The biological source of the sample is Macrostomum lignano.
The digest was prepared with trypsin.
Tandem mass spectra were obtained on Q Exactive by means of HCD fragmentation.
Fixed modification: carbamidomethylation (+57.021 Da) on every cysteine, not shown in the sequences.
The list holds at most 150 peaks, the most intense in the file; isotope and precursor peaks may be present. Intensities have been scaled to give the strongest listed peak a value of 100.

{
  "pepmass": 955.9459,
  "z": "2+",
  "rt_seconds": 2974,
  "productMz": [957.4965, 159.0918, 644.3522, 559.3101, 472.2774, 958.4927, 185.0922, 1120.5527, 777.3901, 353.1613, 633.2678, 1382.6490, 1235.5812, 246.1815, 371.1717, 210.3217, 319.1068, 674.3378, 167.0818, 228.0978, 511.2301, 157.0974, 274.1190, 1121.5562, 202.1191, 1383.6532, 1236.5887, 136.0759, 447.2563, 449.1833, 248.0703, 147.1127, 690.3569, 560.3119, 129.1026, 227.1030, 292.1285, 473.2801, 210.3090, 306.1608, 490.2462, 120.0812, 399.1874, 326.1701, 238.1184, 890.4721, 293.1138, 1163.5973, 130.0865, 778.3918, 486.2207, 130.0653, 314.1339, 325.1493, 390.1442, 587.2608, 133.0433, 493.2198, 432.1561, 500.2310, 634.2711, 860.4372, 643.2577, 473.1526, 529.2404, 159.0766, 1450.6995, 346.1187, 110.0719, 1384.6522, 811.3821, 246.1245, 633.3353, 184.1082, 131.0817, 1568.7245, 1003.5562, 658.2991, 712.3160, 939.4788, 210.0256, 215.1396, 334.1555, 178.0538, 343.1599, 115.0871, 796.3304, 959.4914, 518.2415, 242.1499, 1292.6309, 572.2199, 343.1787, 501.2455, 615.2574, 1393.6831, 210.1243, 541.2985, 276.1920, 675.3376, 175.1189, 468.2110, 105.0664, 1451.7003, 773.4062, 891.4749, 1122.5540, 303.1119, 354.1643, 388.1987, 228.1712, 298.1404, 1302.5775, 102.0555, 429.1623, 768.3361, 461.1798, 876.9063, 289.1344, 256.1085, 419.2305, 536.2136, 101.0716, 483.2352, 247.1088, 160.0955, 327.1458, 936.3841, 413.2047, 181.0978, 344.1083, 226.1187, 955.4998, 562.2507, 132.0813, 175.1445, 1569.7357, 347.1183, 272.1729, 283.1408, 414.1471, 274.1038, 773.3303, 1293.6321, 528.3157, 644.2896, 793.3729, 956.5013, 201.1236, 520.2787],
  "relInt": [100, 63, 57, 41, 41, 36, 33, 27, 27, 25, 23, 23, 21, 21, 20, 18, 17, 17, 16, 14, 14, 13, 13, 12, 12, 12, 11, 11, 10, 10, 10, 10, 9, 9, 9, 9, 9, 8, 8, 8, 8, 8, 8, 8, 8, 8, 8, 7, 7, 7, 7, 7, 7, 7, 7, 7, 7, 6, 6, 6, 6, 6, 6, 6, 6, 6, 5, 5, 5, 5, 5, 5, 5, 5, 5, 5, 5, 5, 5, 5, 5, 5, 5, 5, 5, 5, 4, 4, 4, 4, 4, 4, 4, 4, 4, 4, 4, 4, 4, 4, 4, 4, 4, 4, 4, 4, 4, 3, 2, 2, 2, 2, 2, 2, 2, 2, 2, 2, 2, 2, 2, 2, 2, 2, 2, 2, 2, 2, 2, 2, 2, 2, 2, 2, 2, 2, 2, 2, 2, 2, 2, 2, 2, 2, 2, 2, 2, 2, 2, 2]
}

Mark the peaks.
102.0555 (imm(E)), 120.0812 (imm(F)), 129.1026 (y1-H2O), 130.0865 (y1-NH3), 131.0817 (a2), 136.0759 (imm(Y)), 147.1127 (y1), 159.0766 (b2), 159.0918 (imm(W)), 160.0955 (imm(W)+i), 228.1712 (y2-H2O), 238.1184 (b3-H2O), 246.1815 (y2), 314.1339 (SPE internal), 325.1493 (b4-H2O), 326.1701 (PEV internal), 343.1599 (b4), 353.1613 (PSW-H2O internal), 354.1643 (PSW-H2O internal+i), 371.1717 (PSW internal), 399.1874 (PSVD internal), 413.2047 (SPEV internal), 429.1623 (DSPE internal), 449.1833 (WFD internal), 472.2774 (y4), 473.2801 (y4+i), 486.2207 (PSVDS internal), 501.2455 (a5), 511.2301 (b5-H2O), 518.2415 (PSWF internal), 529.2404 (b5), 536.2136 (SWFD internal), 541.2985 (y5-H2O), 559.3101 (y5), 560.3119 (y5+i), 633.2678 (PSWFD internal), 634.2711 (PSWFD internal+i), 658.2991 (b6-H2O), 674.3378 (y6), 675.3376 (y6+i), 773.3303 (b7-H2O), 773.4062 (y7), 796.3304 (PSWFDY internal), 860.4372 (y8), 876.9063 (y15(2+)), 936.3841 (b8-H2O), 939.4788 (y9-H2O), 1120.5527 (y10), 1121.5562 (y10+i), 1122.5540 (y10+2i), 1235.5812 (y11), 1236.5887 (y11+i), 1382.6490 (y12), 1383.6532 (y12+i), 1384.6522 (y12+2i), 1568.7245 (y13), 1569.7357 (y13+i)

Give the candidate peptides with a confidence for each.
GTPSWFDYPSVDSPEVK
Probability correct: 0.99
Not ruled out: n/a

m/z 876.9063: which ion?
The signal at m/z 876.9063 is annotated y15(2+): the last 15 residues (PSWFDYPSVDSPEVK), charge 2+.

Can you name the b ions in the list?
b2, b4 and b5.

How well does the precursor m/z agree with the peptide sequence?
Calculation gives m/z 955.9440, hence an error of +2.0 ppm.

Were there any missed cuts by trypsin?
No, none.